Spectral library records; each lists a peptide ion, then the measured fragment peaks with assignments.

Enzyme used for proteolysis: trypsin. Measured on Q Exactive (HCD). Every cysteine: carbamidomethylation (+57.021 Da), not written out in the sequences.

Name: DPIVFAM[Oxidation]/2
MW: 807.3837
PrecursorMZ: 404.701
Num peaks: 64
69.071 4
70.066 71 imm. P
72.081 20 imm. V
74.024 14
84.045 2
84.081 2
86.097 100 imm. L/I
88.040 4 a1
92.140 2
102.055 6 y1-CH4SO
120.081 29 imm. F
127.087 2
129.102 2
130.050 2
132.102 11
136.076 7
149.027 5
155.081 4
166.053 44 y1
172.071 5
173.092 16 y2-CH4SO
175.119 9
177.102 23
183.149 15 internal PI-CO
185.092 18 a2
196.060 2
205.097 3
210.025 5
211.009 2
211.144 11 internal PI
213.087 9 b2
213.159 3 internal IV
219.149 2 internal VF-CO
223.063 3
237.090 11 y2
245.077 2
247.144 3 internal VF
249.673 14
270.108 13
271.176 3
285.155 5
288.203 6
293.113 2
299.061 3
302.098 3
308.160 2 b3-H2O
310.213 3 internal PIV
315.186 13
320.161 9 y3-CH4SO
320.179 5
320.198 2
326.171 14 b3
355.181 8
371.155 3
384.159 2 y3
399.151 13
401.287 8
419.229 6 y4-CH4SO
425.239 5 b4
481.313 3
484.241 2
498.340 30
532.314 4 y5-CH4SO
572.309 3 b5
Probability correct: 0.95

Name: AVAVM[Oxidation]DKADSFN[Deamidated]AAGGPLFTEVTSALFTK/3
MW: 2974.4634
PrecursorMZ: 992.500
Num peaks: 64
211.144 26 internal PL
212.103 16 internal GGP
240.170 5
242.150 49 b3
248.160 26 y2
249.123 6 internal FT
268.165 11 internal GPL
297.192 14
313.223 12 a4
315.166 5 internal DKA
318.148 9 internal AVM[Oxidation]
325.187 11 internal GGPL
341.218 17 b4
358.212 11 internal PLF
368.229 11
387.239 6
389.185 6
391.164 6 internal M[Oxidation]DK
395.229 37 y3
433.175 5 internal AVM[Oxidation]D
444.260 6
472.254 6
488.257 8 b5
508.313 23 y4
543.293 5
579.350 14 y5
584.255 5
588.304 5 internal PLFTE
633.788 6 b12 2+
666.382 25 y6
669.309 6 b13 2+
687.372 5 internal PLFTEV
727.400 15 y13 2+
727.902 15 y13 2+ isotope
747.333 6
761.847 5 b16 2+
767.430 46 y7
802.414 9 b8
866.498 36 y8
917.440 15 b9
981.434 6
995.540 38 y9
997.394 5
1004.472 9 b10
1024.625 7
1068.432 5
1096.467 7
1096.588 100 y10
1151.541 14 b11
1167.498 7
1225.649 7 y11-H2O
1243.657 70 y11
1266.568 8 b12
1337.606 11 b13
1356.742 12 y12
1408.643 11 b14
1453.794 35 y13
1465.663 6 b15
1510.816 12 y14
1522.687 19 b16
1567.837 29 y15
1568.840 31 y15 isotope
1638.874 13 y16
1639.877 14 y16 isotope
Probability correct: 0.99

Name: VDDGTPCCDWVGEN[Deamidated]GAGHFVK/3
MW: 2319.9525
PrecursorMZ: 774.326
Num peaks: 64
169.097 11
187.072 6 internal GE
187.108 18 a2
215.103 23 b2
228.098 10
230.096 17 internal PC-CO
231.061 12 internal DD
240.134 6
246.181 7 y2
256.093 14 internal DGT-H2O
258.091 31 internal PC
271.129 6
274.104 13 internal DGT
276.065 5 internal CD
288.083 8 internal DDG
327.112 5
330.130 14 b3
343.125 6
353.109 11
358.197 6 y7 2+
371.120 35
389.131 13 internal DDGT
393.250 13 y3
415.712 10 y8 2+
418.122 16 internal PCC
436.096 10 internal CCD
438.174 5
442.193 6
452.178 5
460.205 7 a5
462.145 7 internal CDW
470.188 20 b5-H2O
471.227 6 y9-H2O 2+
488.199 14 b5
508.744 7 y10 2+
530.309 10 y4
533.149 64 internal PCCD
535.148 6
569.284 6
585.242 8
587.331 14 y5
624.238 6
658.368 8 y6
684.308 7
691.232 19
715.389 43 y7
719.227 19 internal PCCDW
771.305 11
790.300 8
818.295 16 internal PCCDWV
830.416 56 y8
869.362 5
870.373 17
908.883 7 y16-NH3 2+
917.388 37 y16 2+
959.462 11 y9
998.470 10 y10-H2O
1016.480 100 y10
1020.341 8 b9
1115.549 31 y11
1188.412 7 b10-H2O
1301.630 13 y12
1416.655 7 y13
1576.686 8 y14
Probability correct: 0.99

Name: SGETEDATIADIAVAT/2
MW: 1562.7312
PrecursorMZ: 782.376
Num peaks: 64
120.066 40 y1
120.081 35
129.102 17
130.050 18
136.076 20
143.118 24 internal AV-CO
145.061 18 b2
171.113 39 internal AV
173.092 60 y2-H2O
175.119 15
185.129 10 internal IA
187.072 24 internal GE
187.107 10
191.103 61 y2
201.123 21 internal DI-CO
213.087 15 internal ET-H2O
215.139 11 internal TI
219.113 16
229.119 12 internal DI
231.098 17 internal ET
242.150 14 internal AVA
244.093 33
247.129 10
270.109 12 internal GET-H2O
272.161 30 y3-H2O
274.103 34 b3
288.119 12 internal GET
300.155 38 internal IAD
315.167 15
343.162 13
343.197 13 y4-H2O
346.123 11 internal TED
357.141 13 b4-H2O
371.193 22 internal ADIA
375.151 15 b4
383.192 10
401.202 17 internal DATI
470.261 15
486.184 14 b5-H2O
504.194 17 b5
587.268 12
601.211 12 b6-H2O
602.351 54
619.222 14 b6
672.248 17 b7-H2O
690.257 21 b7
733.347 16
755.285 13
773.294 36 b8-H2O
791.306 23 b8
886.379 41 b9-H2O
903.454 23
904.381 15 b9
957.414 12 b10-H2O
958.557 19
959.560 25
975.426 12 b10
1016.539 11
1072.445 23 b11-H2O
1072.645 11
1090.453 100 b11
1232.612 13
1256.567 14 b13-H2O
1274.575 11 b13
Probability correct: 0.99